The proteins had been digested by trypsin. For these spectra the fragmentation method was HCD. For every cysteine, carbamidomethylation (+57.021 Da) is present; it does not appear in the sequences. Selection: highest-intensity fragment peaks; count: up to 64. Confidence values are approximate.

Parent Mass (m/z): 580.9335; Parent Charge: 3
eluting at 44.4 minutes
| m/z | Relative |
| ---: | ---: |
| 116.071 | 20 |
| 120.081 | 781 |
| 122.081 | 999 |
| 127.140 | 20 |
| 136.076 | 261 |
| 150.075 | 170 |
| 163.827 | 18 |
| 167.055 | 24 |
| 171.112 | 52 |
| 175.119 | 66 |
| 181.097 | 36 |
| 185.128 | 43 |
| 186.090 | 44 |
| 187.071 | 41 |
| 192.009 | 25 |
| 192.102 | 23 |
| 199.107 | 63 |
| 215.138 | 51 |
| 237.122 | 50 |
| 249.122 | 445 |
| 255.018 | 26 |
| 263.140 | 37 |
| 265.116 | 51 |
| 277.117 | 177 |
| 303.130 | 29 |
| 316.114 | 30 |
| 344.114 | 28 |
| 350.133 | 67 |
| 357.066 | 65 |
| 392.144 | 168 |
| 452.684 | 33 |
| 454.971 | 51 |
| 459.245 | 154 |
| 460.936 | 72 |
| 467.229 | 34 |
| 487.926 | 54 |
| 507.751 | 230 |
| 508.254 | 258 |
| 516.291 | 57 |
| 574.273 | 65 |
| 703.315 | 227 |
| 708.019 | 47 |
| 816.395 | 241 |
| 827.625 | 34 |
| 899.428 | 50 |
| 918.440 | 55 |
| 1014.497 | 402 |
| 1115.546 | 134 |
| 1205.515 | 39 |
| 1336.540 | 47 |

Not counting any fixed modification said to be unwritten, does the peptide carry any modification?
Nope.

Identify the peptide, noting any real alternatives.
FEDAYTPTIEDFHR (prob. 0.99)

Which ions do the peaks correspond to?
175.119: y1, 459.245: y3, 574.273: y4, 703.315: y5, 816.395: y6, 1014.497: y8, 507.751: y8^2+, 1115.546: y9, 277.117: b2, 392.144: b3, 899.428: y7-H2O, 249.122: a2, 171.112: internal TP-CO, 181.097: internal TP-H2O, 187.071: internal DA, 199.107: internal TP, 215.138: internal TI, 237.122: internal YT-CO, 265.116: internal YT, 316.114: internal EDA, 350.133: internal DAY, 120.081: imm(F), 136.076: imm(Y), 508.254: y8^2+ iso1